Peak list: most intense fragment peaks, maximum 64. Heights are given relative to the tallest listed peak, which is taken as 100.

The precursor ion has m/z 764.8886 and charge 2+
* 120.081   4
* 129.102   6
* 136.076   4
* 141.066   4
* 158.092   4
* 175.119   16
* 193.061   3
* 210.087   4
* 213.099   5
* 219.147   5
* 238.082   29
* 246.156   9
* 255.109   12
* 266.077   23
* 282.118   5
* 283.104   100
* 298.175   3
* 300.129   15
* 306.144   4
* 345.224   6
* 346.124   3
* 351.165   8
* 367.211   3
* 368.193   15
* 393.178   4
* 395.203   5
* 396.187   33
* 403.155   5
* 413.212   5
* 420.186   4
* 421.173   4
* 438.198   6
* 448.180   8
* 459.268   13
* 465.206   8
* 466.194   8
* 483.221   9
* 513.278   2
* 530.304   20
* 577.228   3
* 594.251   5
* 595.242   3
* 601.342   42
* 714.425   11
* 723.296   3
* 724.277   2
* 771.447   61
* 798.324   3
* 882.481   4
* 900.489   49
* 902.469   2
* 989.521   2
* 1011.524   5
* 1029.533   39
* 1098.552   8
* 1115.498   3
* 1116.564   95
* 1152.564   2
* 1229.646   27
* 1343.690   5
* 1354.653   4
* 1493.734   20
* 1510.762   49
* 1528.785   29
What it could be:
  (cam)-QNLSEEGLAANVAR	possible, 55%
Observed mass: 1527.763 Da
Assigned peaks:
- a1, 158.092
- y1, 175.119
- y2, 246.156
- b2-H2O, 282.118
- b2-NH3, 283.104
- b2, 300.129
- y3, 345.224
- SEE internal, 346.124
- b3-H2O, 395.203
- b3-NH3, 396.187
- b3, 413.212
- y4, 459.268
- b4-NH3, 483.221
- y5-NH3, 513.278
- y5, 530.304
- y6, 601.342
- y7, 714.425
- y8, 771.447
- b7-NH3, 798.324
- y9-H2O, 882.481
- y9, 900.489
- y10-H2O, 1011.524
- y10, 1029.533
- y11-H2O, 1098.552
- y11, 1116.564
- y12, 1229.646
- y13, 1343.690
- b13, 1354.653

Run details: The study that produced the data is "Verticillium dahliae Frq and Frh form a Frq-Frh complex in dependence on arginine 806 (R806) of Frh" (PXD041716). Organism of origin: Verticillium dahliae JR2. The study tests whether the clock proteins Frq and Frh of the plant pathogenic fungus Verticillium dahliae form a complex, and whether this depends on arginine 806 of Frh. GFP pull-downs from strains expressing Frh-GFP or Frh(R806H)-GFP were compared with a wild-type control carrying free GFP, in three biological replicates. The sample: strain: JR2; material: mycelium; medium: simulated xylem medium; time: 2 days; extract: GFP pull-down eluate. Cleavage enzyme: trypsin. Run on Q Exactive HF. Peaks come from MaxQuant's processed lists, in which most multiply charged fragments are given as 1+.